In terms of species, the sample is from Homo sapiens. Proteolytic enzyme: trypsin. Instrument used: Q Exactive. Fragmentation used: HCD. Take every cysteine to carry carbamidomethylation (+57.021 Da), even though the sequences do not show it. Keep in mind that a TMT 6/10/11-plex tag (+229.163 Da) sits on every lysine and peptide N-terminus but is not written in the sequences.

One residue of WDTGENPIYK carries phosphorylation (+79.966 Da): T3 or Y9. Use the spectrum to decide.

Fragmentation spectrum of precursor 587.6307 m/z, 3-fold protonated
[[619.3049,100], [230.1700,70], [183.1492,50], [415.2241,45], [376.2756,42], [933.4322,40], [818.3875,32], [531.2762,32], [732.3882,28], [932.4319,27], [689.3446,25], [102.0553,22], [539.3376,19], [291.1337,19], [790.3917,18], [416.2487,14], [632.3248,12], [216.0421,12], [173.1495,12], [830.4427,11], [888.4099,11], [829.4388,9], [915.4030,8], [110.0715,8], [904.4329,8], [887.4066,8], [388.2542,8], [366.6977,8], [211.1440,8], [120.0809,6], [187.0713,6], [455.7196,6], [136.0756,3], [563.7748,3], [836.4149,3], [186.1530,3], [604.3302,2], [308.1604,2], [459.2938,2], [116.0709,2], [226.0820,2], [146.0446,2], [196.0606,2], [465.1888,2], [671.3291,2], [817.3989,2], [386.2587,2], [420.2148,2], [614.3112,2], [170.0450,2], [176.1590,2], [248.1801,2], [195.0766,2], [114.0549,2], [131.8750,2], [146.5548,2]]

Supporting ion data: y4++ at 415.2241, y2 at 619.3049 and b5 at 818.3875. Fit: Y9, not T3. WDTGENPIY[Phospho]K, with Y9 as the site.

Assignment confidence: 99%
Ions assigned: 376.2756 = y1 | 619.3049 = y2 | 732.3882 = y3 | 366.6977 = y3++ | 829.4388 = y4 | 415.2241 = y4++ | 416.2487 = b1 | 531.2762 = b2 | 632.3248 = b3 | 689.3446 = b4 | 818.3875 = b5 | 932.4319 = b6 | 614.3112 = b3-H2O | 671.3291 = b4-H2O | 915.4030 = b6-NH3 | 388.2542 = a1 | 604.3302 = a3 | 790.3917 = a5 | 904.4329 = a6 | 183.1492 = PI-CO internal | 187.0713 = GE internal | 211.1440 = PI internal | 102.0553 = imm. E | 136.0756 = imm. Y | 216.0421 = imm. Y(ph) | 230.1700 = intact tag